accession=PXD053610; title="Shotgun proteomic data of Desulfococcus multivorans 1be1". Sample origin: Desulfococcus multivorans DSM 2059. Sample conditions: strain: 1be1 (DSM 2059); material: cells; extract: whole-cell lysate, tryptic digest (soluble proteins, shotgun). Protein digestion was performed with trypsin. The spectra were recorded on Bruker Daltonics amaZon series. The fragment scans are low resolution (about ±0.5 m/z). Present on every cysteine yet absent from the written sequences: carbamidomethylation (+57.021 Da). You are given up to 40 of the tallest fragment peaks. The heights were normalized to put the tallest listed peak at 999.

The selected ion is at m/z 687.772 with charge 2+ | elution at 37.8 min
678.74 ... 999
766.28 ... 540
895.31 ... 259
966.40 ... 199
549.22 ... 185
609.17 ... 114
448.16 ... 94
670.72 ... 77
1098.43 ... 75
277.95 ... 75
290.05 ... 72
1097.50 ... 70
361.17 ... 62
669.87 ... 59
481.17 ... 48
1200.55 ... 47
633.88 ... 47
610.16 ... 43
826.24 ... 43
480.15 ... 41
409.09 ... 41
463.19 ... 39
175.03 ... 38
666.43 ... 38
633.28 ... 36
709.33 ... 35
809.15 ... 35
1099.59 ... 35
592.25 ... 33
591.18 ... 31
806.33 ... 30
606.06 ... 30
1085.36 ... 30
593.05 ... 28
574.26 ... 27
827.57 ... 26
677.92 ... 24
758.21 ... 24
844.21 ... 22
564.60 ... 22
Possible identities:
#1 YNMAEGCTSADR	99%
Elemental formula: C53H83N17O22S2
Monoisotopic mass: 1373.5340 Da
Backbone bonds with an ion: 10 of 11
Organism: Desulfococcus multivorans
Order not fixed by the main ion series: Y1-N2
Annotated peaks: y1 +R 175.03, y2 +D 290.05, y3 +A 361.17, y4 +S 448.16, y5 +T 549.22, y6 +C 709.33, y7 +G 766.28, y8 +E 895.31, y9 +A 966.40, y10 +M 1097.50, b2 +YN 277.95, b3 +M 409.09, b4 +A 480.15, b5 +E 609.17, b7 +GC 826.24, b10 +TSA 1085.36, b4-NH3 463.19, b5-H2O 591.18, b5-NH3 592.25, b7-NH3 809.15, p-H2O²⁺ 678.74, b5 iso1 610.16